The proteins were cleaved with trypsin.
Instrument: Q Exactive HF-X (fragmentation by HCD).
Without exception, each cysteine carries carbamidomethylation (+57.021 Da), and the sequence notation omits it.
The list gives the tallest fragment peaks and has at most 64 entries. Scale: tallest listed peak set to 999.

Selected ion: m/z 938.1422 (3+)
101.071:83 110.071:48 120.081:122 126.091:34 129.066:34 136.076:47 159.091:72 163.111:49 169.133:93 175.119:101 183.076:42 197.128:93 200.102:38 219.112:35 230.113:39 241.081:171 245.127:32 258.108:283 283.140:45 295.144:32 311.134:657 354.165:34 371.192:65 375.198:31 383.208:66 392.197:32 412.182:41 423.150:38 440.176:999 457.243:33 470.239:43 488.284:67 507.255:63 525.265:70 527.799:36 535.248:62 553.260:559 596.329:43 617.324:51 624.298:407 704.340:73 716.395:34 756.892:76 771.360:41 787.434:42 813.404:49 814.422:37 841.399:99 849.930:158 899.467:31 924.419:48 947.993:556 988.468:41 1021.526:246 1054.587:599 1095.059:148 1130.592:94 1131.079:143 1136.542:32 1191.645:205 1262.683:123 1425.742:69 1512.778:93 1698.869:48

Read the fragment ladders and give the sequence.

The precursor has m/z 938.1422 and charge 3+, which gives a neutral mass of 2811.405 Da.

With water plus a proton (19.018) as the starting point, the y ladder from the C-terminus reads:
y1 175.119: +156.101 = R
y3 375.198: +200.079 = a gap consistent with A + E
y4 488.284: +113.086 = L/I
y5 617.324: +129.040 = E
y6 716.395: +99.071 = V
y7 787.434: +71.039 = A
y? 1054.587: +267.153 = residues not identified by this step
y? 1191.645: +137.058 = H
y? 1262.683: +71.038 = A
y? 1425.742: +163.059 = Y
y? 1512.778: +87.036 = S
y? 1698.869: +186.091 = W
Difference between MH+ and the last y ion: 1113.54 = residues not identified by this step

b ladder from the N-terminus, baseline proton = 1.007:
b? 183.076: +182.069 = residues not identified by this step
b? 311.134: +128.058 = Q
b? 440.176: +129.042 = E
b? 553.260: +113.084 = L/I
b? 624.298: +71.038 = A
b? 771.360: +147.062 = F

Across the two ladders, b 771.360 to the complement of y 1698.869: 343.19 = residues not identified by this step

Result: (182.069 Da)QELAF(343.19 Da)WSYAH(267.153 Da)AVEL(200.079 Da)R, incomplete where a mass is shown. Mass does not tell L from I, so L stands for either.

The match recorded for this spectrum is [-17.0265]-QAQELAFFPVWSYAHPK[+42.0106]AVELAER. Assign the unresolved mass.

[-17.0265]-QA accounts for the 182.069 gap (calc. 182.069).
FPV accounts for the 343.19 gap (calc. 343.190).
PK[+42.0106] accounts for the 267.153 gap (calc. 267.158).
AE accounts for the 200.079 gap (calc. 200.080).
Peptide mass: 2811.402 Da (calculated).

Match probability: 99%
Identified fragments:
ion	m/z
imm(Q)	101.07
imm(H)	110.07
imm(F)	120.08
imm(K(ac)-NH3)	126.09
imm(Y)	136.08
imm(W)	159.09
int. PV-CO	169.13
y1	175.12
b2	183.08
int. PV	197.13
int. AQ	200.10
int. AF	219.11
int. QE-CO	230.11
int. FP	245.13
int. QE	258.11
a3	283.14
int. FF	295.14
b3	311.13
int. QEL	371.19
y3	375.20
int. PVW	383.21
int. FFP	392.20
a4	412.18
b4-NH3	423.15
b4	440.18
int. PVWS	470.24
y4	488.28
a5	525.27
y9^2+	527.80
b5-H2O	535.25
b5	553.26
y10^2+	596.33
y5	617.32
b6	624.30
int. PVWSYA	704.34
y6	716.40
y13^2+	756.89
b7	771.36
y7	787.43
y14^2+	849.93
y15^2+	899.47
y16^2+	947.99
y17^2+	1021.53
y9	1054.59
y18^2+	1095.06
y10	1191.65
y11	1262.68
y12	1425.74
y13	1512.78
y14	1698.87